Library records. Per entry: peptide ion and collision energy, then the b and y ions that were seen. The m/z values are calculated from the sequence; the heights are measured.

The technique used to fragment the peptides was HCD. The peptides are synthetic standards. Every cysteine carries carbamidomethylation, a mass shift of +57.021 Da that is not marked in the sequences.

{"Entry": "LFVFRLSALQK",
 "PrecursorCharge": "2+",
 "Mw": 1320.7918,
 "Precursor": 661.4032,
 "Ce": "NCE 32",
 "peaks": {"147.113": [66.31, "y1+"], "261.160": [59.13, "b2+"], "275.171": [31.71, "y2+"], "360.228": [6.45, "b3+"], "388.255": [12.45, "y3+"], "459.293": [7.48, "y4+"], "531.327": [18.10, "y9++"], "546.325": [5.76, "y5+"], "604.861": [22.91, "y10++"], "659.409": [7.10, "y6+"], "663.398": [11.30, "b5+"], "776.482": [9.09, "b6+"], "863.514": [17.05, "b7+"], "934.551": [68.26, "b8+"], "962.578": [16.54, "y8+"], "1047.635": [100.00, "b9+"], "1061.647": [42.31, "y9+"], "1175.693": [60.94, "b10+"]}}

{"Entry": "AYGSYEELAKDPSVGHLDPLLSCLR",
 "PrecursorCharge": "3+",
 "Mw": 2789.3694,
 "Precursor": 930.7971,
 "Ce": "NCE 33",
 "peaks": {"175.119": [5.15, "y1+"], "235.108": [14.88, "b2+"], "288.203": [1.87, "y2+"], "292.129": [9.13, "b3+"], "379.161": [6.88, "b4+"], "429.747": [1.72, "y7++"], "448.234": [2.56, "y3+"], "535.266": [8.05, "y4+"], "542.225": [1.21, "b5+"], "612.332": [8.47, "y10++"], "640.843": [7.76, "y11++"], "648.350": [5.75, "y5+"], "671.267": [1.91, "b6+"], "690.377": [3.34, "y12++"], "733.893": [1.94, "y13++"], "761.434": [2.13, "y6+"], "782.419": [44.78, "y14++"], "800.310": [3.47, "b7+"], "839.933": [6.74, "y15++"], "852.897": [3.05, "b16++"], "858.487": [100.00, "y7+"], "903.980": [9.79, "y16++"], "909.439": [1.84, "b17++"], "913.394": [2.81, "b8+"], "939.499": [13.38, "y17++"], "966.952": [6.05, "b18++"], "973.514": [31.03, "y8+"], "984.431": [2.83, "b9+"], "996.041": [6.53, "y18++"], "1060.562": [4.82, "y19++"], "1086.598": [18.25, "y9+"], "1125.083": [4.61, "y20++"], "1206.615": [3.00, "y21++"], "1223.656": [4.41, "y10+"], "1227.553": [12.29, "b11+"], "1250.131": [1.10, "y22++"], "1278.642": [3.66, "y23++"], "1280.678": [10.69, "y11+"], "1379.746": [1.08, "y12+"], "1411.638": [0.86, "b13+"], "1466.778": [1.21, "y13+"], "1510.706": [1.02, "b14+"], "1563.831": [10.75, "y14+"], "1567.728": [1.94, "b15+"], "1678.858": [2.27, "y15+"]}}

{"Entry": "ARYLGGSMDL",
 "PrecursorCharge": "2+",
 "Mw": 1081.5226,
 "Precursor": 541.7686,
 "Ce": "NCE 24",
 "peaks": {"132.102": [36.38, "y1+"], "228.146": [6.23, "b2+"], "247.129": [76.17, "y2+"], "353.188": [2.43, "b7++"], "378.169": [9.99, "y3+"], "391.209": [3.03, "b3+"], "418.708": [5.07, "b8++"], "465.201": [2.28, "y4+"], "476.221": [50.68, "b9++"], "504.293": [35.52, "b4+"], "522.223": [2.09, "y5+"], "561.314": [13.81, "b5+"], "579.244": [8.31, "y6+"], "618.336": [18.08, "b6+"], "692.328": [1.56, "y7+"], "705.368": [52.49, "b7+"], "836.408": [100.00, "b8+"], "855.392": [3.11, "y8+"], "951.435": [96.48, "b9+"]}}

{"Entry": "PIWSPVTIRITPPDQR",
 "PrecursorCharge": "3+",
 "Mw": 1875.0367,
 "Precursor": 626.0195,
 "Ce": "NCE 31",
 "peaks": {"175.119": [4.84, "y1+"], "211.144": [21.40, "b2+"], "303.178": [44.02, "y2+"], "397.223": [3.81, "b3+"], "484.255": [3.81, "b4+"], "515.257": [0.47, "y4+"], "598.841": [1.17, "y10++"], "612.310": [3.15, "y5+"], "648.375": [1.20, "y11++"], "696.902": [25.37, "y12++"], "713.358": [1.57, "y6+"], "740.418": [32.74, "y13++"], "787.440": [1.19, "b14++"], "826.442": [1.43, "y7+"], "833.457": [100.00, "y14++"], "889.999": [18.10, "y15++"]}}

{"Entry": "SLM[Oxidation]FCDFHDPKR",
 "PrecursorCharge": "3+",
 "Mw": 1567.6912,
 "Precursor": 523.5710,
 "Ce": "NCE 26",
 "peaks": {"175.119": [5.01, "y1+"], "200.637": [4.66, "y3++"], "201.123": [15.99, "b2+"], "326.680": [1.68, "y5++"], "348.159": [4.98, "b3+"], "400.214": [8.43, "y6++"], "400.267": [22.94, "y3+"], "457.728": [2.34, "y7++"], "495.227": [3.32, "b4+"], "515.294": [7.34, "y4+"], "537.743": [14.40, "y8++"], "585.223": [0.54, "b9++"], "611.277": [55.47, "y9++"], "652.353": [3.36, "y5+"], "684.795": [100.00, "y10++"], "741.337": [0.65, "y11++"], "799.421": [3.11, "y6+"], "914.448": [2.51, "y7+"], "1074.479": [2.10, "y8+"]}}

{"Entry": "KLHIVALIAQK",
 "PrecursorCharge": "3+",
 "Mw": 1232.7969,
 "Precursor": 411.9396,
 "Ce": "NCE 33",
 "peaks": {"147.113": [55.37, "y1+"], "190.126": [4.42, "b3++"], "230.150": [2.07, "y4++"], "242.186": [9.28, "b2+"], "246.668": [5.14, "b4++"], "275.171": [29.32, "y2+"], "286.692": [1.84, "y5++"], "296.202": [9.94, "b5++"], "331.721": [12.51, "b6++"], "346.208": [100.00, "y3+"], "379.245": [79.39, "b3+"], "388.263": [8.42, "b7++"], "444.805": [1.19, "b8++"], "459.293": [60.30, "y4+"], "492.329": [52.78, "b4+"], "496.816": [1.07, "y9++"], "572.377": [25.95, "y5+"], "591.398": [8.45, "b5+"], "643.414": [45.53, "y6+"], "662.435": [27.73, "b6+"], "742.482": [10.69, "y7+"], "775.519": [19.15, "b7+"], "855.566": [1.93, "y8+"], "888.603": [2.43, "b8+"]}}

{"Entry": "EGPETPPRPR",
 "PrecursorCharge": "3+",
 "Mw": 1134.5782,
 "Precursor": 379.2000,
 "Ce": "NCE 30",
 "peaks": {"175.119": [9.58, "y1+"], "187.071": [1.04, "b2+"], "214.640": [0.56, "y3++"], "263.166": [8.31, "y4++"], "272.172": [6.02, "y2+"], "284.124": [2.31, "b3+"], "311.693": [100.00, "y5++"], "362.217": [83.01, "y6++"], "426.738": [51.61, "y7++"], "428.273": [0.91, "y3+"], "475.264": [25.07, "y8++"], "503.775": [11.22, "y9++"], "525.326": [12.06, "y4+"], "622.378": [8.15, "y5+"], "723.426": [1.18, "y6+"], "852.469": [0.69, "y7+"]}}

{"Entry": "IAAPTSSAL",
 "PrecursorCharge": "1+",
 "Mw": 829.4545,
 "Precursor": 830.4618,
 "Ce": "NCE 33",
 "peaks": {"185.128": [10.69, "b2+"], "203.139": [9.23, "y2+"], "256.166": [8.55, "b3+"], "290.171": [2.05, "y3+"], "353.218": [2.53, "b4+"], "377.203": [8.29, "y4+"], "454.266": [3.96, "b5+"], "478.251": [5.51, "y5+"], "541.298": [3.57, "b6+"], "575.304": [100.00, "y6+"], "628.330": [11.63, "b7+"], "646.341": [29.81, "y7+"], "699.367": [6.66, "b8+"], "717.378": [19.65, "y8+"]}}